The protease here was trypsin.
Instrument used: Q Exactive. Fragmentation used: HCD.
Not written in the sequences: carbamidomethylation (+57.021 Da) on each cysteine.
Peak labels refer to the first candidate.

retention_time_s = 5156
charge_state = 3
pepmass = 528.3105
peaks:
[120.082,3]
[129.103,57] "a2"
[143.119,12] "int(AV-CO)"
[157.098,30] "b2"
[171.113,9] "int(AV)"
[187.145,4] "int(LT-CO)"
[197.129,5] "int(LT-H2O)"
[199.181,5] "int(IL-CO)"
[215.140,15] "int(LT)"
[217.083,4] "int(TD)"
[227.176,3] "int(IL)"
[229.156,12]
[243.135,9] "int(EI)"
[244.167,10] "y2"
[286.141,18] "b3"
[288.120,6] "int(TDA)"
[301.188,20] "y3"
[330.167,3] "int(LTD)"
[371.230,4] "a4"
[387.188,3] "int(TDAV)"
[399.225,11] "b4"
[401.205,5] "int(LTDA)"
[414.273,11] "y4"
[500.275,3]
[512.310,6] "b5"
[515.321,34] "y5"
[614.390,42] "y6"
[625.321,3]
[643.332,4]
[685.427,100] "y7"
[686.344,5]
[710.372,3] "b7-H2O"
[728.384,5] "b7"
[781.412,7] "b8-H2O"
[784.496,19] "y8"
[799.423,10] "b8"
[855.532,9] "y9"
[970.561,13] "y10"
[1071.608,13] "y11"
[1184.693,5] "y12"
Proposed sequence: GVEILTDAVAVTLGPK
P(correct): 0.99
Formula: C71H123N17O23